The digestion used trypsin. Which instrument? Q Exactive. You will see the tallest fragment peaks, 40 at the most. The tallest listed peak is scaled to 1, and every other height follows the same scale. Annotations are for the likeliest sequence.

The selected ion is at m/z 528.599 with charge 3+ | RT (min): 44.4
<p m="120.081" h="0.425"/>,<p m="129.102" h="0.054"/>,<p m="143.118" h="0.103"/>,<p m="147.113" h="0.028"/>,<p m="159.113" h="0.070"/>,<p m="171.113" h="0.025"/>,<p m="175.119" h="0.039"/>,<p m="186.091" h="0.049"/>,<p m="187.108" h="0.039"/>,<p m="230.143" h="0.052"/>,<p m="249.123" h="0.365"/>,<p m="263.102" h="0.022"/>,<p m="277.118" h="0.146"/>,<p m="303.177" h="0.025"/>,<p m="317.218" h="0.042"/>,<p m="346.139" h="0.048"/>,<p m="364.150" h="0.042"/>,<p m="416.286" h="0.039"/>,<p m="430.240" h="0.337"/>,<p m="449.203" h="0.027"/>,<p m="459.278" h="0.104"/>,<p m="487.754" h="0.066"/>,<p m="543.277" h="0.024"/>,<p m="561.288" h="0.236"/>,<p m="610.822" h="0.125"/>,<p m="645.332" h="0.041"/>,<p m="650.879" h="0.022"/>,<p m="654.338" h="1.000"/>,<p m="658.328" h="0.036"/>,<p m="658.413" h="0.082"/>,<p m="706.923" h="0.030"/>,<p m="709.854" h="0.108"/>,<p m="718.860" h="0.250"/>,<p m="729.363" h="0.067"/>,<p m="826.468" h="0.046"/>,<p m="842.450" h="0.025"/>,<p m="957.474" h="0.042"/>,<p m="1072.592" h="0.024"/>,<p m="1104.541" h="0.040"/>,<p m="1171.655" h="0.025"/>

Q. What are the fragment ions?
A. 175.119 = y(1) | 303.177 = y(2) | 459.278 = y(3) | 230.143 = y(3)++ | 430.240 = y(7)++ | 487.754 = y(8)++ | 561.288 = y(9)++ | 610.822 = y(10)++ | 654.338 = y(11)++ | 718.860 = y(12)++ | 277.118 = b(2) | 364.150 = b(3) | 658.328 = y(5)-NH3 | 729.363 = y(6)-NH3 | 842.450 = y(7)-NH3 | 957.474 = y(8)-NH3 | 1104.541 = y(9)-NH3 | 645.332 = y(11)-H2O++ | 709.854 = y(12)-H2O++ | 346.139 = b(3)-H2O | 249.123 = a(2) | 159.113 = int. SV-CO | 187.108 = int. SV | 263.102 = int. FD | 449.203 = int. SVFD | 120.081 = imm. F

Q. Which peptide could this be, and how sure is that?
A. {"FESVFDLATDRQR": "99%"}

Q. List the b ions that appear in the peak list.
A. b2 and b3.

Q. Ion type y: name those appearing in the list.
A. y1, y2, y3, y7, y8, y9, y10, y11 and y12.

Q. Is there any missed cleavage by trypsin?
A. Yes, 1; the enzyme did not cut after R11.